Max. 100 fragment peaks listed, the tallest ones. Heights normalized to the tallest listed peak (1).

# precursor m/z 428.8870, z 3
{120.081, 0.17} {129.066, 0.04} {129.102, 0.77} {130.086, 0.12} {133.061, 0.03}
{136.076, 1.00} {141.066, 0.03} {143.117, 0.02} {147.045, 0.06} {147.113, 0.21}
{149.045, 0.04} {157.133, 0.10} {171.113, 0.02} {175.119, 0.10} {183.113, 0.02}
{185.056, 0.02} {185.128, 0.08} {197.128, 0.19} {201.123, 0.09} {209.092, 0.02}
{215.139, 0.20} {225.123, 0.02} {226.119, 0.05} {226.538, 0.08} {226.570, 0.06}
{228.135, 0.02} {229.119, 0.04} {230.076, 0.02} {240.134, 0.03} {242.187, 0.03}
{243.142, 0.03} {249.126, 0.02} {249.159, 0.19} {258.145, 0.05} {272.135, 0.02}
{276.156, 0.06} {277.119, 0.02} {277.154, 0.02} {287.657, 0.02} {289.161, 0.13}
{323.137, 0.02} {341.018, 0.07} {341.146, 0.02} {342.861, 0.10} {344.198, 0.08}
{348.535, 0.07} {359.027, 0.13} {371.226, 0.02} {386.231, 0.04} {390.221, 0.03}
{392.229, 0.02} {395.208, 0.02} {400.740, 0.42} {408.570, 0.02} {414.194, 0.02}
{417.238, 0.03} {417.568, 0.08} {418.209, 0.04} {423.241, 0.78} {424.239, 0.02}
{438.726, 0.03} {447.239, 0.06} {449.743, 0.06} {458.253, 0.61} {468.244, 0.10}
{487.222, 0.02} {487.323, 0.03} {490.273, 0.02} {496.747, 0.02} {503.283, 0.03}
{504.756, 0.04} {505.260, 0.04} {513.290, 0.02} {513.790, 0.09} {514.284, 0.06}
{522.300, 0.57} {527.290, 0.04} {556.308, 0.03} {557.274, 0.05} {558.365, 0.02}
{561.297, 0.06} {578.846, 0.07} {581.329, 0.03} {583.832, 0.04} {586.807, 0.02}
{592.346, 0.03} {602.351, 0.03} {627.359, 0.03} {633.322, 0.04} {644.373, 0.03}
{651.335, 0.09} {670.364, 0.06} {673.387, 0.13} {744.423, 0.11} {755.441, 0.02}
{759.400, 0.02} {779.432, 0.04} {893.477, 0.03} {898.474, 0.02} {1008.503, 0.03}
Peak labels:
147.113: y1+ +K
276.156: y2+ +E
522.300: y4+ +VF
651.335: y5+ +E
779.432: y6+ +K
390.221: y6++
893.477: y7+ +N
447.239: y7++
1008.503: y8+ +D
504.756: y8++
561.297: y9++ +L
277.154: b2+ +YL
505.260: b8++
129.102: y1-H2O+
130.086: y1-NH3+
258.145: y2-H2O+
633.322: y5-H2O+
438.726: y7-NH3++
496.747: b8-NH3++
249.159: a2+
120.081: Imm-F
136.076: Imm-Y
Peptide matches:
#1 YLDNKEVFEK [99%]
PTMs: none; Formula: C59H89N13O19; Calculated mass: 1283.6398 Da; Error: -0.5 ppm; Explained intensity: 40%; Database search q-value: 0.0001; Protein's organism: Fervidobacterium pennivorans; Measured neutral mass: 1283.639 Da; Order taken from the database: V7-F8

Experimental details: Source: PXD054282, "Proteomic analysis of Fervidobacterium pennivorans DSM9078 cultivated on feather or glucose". The biological material was derived from Fervidobacterium pennivorans DSM 9078. Experimental condition: strain: DSM 9078; genome: CP003260. The digest was prepared with trypsin. Measured on Orbitrap Exploris 480.